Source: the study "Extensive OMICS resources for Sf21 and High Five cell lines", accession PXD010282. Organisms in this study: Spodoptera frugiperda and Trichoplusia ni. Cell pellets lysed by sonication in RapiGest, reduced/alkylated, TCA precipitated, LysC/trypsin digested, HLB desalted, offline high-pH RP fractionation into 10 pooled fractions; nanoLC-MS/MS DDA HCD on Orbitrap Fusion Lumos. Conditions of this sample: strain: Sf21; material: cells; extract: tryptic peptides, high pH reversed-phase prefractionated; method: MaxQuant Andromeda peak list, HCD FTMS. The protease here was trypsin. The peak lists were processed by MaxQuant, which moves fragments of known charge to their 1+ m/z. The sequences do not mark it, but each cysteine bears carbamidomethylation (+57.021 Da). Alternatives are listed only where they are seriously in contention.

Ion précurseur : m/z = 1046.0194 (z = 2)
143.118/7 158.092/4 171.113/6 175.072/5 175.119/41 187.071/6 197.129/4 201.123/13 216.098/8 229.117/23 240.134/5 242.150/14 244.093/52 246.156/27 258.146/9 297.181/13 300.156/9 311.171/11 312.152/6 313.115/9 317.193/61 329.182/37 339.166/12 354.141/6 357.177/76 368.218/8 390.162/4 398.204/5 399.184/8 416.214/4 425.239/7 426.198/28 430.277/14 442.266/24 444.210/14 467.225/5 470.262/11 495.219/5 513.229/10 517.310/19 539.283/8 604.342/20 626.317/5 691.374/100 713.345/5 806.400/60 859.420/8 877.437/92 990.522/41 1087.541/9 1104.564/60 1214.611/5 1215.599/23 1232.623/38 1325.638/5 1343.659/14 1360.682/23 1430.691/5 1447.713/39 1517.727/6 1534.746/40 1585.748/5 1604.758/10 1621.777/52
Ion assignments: 175.119 [y1] | 246.156 [y2] | 317.193 [y3] | 430.277 [y4] | 517.310 [y5] | 604.342 [y6] | 691.374 [y7] | 806.400 [y8] | 877.437 [y9] | 990.522 [y10] | 1104.564 [y11] | 1232.623 [y12] | 1360.682 [y13] | 1447.713 [y14] | 1534.746 [y15] | 1621.777 [y16] | 229.117 [b2] | 300.156 [b3] | 357.177 [b4] | 470.262 [b5] | 859.420 [b9] | 1214.611 [b12] | 158.092 [y1-NH3] | 1087.541 [y11-NH3] | 1215.599 [y12-NH3] | 1343.659 [y13-NH3] | 1430.691 [y14-NH3] | 1517.727 [y15-NH3] | 1604.758 [y16-NH3] | 339.166 [b4-H2O] | 539.283 [b6-H2O] | 626.317 [b7-H2O] | 713.345 [b8-H2O] | 201.123 [a2] | 329.182 [a4] | 442.266 [a5] | 143.118 [internal GL-CO] | 171.113 [internal GL] | 175.072 [internal SS] | 187.071 [internal DA] | 216.098 [internal SQ] | 240.134 [internal GLS-H2O] | 242.150 [internal AGL] | 244.093 [internal DAG] | 258.146 [internal GLS] | 390.162 [internal SSSQ]
Peptide: IDAGLSSSQQNLADSSSIAAR
Assignment confidence: 99%
Other possibilities: none found
Explained intensity: 88%; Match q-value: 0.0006; Neutral mass: 2090.024 Da